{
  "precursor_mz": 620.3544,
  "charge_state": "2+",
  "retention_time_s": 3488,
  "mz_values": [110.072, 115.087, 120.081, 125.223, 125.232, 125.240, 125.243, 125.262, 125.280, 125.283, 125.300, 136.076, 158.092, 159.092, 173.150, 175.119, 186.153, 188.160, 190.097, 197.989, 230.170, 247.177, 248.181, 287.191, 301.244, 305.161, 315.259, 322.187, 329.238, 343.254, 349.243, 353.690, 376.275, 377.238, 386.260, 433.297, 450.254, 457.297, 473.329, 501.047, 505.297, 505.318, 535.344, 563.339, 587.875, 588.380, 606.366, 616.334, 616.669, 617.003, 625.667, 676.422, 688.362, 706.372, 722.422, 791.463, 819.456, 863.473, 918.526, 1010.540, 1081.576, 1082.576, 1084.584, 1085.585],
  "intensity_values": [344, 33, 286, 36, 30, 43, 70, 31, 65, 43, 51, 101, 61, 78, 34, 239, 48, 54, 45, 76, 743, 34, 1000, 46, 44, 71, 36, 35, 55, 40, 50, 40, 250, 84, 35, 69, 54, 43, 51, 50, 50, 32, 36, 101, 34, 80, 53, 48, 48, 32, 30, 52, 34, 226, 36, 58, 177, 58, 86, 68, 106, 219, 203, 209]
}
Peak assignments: 175.119 y1, 322.187 y2, 863.473 y7, 377.238 b1, 505.297 b2, 706.372 b4, 819.456 b5, 918.526 b6, 158.092 y1-17, 305.161 y2-17, 688.362 b4-18, 349.243 a1, 791.463 a5, 120.081 F immonium, 230.170 tag ion
Putative IDs:
- [TMT6plex]-FQNSIVFR (prob. 99%)
Formula: C55[13C]4H91N14[15N]O14
Intensity explained: 34%
Cleavages seen: 6 of 7
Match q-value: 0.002
Protein match: Inositol oxygenase (MIOX, A0A8C5BNA0)
Taxon: Gadus morhua
Neutral mass: 1238.694 Da
Residues the ladder does not order: N3-S4

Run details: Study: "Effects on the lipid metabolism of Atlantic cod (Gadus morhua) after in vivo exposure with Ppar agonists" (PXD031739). Sampled organism(s): Gadus morhua. Sample details: material: liver. Digestion: trypsin. Fragmentation by HCD; spectra measured on Q Exactive.